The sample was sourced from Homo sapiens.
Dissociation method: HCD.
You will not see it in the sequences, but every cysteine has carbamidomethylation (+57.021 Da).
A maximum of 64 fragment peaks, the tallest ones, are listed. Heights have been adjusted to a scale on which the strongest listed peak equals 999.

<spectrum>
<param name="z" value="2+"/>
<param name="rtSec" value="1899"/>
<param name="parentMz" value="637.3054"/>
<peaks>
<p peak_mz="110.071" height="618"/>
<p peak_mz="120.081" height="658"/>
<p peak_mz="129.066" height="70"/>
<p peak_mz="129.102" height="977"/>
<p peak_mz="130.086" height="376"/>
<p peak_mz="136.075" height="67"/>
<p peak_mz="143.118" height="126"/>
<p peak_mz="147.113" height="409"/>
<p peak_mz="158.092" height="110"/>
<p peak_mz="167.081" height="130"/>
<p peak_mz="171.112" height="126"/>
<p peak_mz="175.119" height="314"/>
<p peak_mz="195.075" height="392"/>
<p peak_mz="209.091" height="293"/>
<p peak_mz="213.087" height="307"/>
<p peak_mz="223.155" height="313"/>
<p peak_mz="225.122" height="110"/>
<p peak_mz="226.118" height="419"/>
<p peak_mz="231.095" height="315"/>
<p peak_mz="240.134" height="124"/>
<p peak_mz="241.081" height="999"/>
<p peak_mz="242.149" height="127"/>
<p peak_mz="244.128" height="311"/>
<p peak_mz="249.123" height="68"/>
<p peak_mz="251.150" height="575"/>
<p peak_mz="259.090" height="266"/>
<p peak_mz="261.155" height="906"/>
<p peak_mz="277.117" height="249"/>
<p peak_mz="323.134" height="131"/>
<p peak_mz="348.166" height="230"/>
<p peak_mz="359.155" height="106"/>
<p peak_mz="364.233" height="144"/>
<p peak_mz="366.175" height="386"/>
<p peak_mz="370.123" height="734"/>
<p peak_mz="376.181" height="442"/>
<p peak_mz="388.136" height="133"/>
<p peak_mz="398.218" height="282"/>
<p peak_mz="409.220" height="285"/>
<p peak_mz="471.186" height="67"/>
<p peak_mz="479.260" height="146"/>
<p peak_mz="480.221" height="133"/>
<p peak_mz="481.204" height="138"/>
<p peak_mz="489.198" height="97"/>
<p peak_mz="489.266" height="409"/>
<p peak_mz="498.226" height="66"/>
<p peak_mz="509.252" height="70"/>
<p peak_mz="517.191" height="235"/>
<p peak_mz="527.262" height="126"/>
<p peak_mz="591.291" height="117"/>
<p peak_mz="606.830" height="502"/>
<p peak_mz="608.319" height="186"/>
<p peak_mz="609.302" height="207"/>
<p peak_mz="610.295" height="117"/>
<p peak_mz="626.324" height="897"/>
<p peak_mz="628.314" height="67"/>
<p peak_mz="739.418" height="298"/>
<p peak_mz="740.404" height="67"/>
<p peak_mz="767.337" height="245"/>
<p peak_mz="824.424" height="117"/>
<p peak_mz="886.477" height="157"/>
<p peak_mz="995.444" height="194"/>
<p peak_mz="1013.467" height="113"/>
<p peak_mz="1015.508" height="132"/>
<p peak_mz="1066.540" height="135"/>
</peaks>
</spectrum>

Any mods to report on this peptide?
Yes, this peptide has deamidation on N8.

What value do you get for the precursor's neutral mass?
Result 1272.596 Da; calc: (m/z − 1.00728) × 2.

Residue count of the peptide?
10 residues in total.

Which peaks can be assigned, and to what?
y1 +K (147.113), y2 +N (261.155), y3 +N(deam) (376.181), y4 +I (489.266), y5 +H (626.324), y7 +FI (886.477), y8 +E (1015.508), b2 +EE (259.090), b3 +E (388.136), y1-H2O (129.102), y1-NH3 (130.086), y2-NH3 (244.128), y3-NH3 (359.155), y5-NH3 (609.302), b2-H2O (241.081), b3-H2O (370.123), b4-H2O (517.191), b6-H2O (767.337), b8-H2O (995.444), b8-H2O^2+ (498.226), a2 (231.095), int IH-CO (223.155), int EF-CO (249.123), int IH (251.150), int EF (277.117), int IHI (364.233), int HIN(deam) (366.175), int FIH (398.218), int IHIN(deam) (479.260), int HIN(deam)N (480.221), int EFIH (527.262), immonium H (110.071), immonium F (120.081)

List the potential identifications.
1. EEEFIHIN(deam)NK (secure, 98%)

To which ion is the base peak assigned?
That's b2-H2O at m/z 241.081, in other words the first 2 residues (EE), charge 1+ after loss of water.

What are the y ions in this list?
y1, y2, y3, y4, y5, y7 and y8.

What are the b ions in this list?
b2 and b3.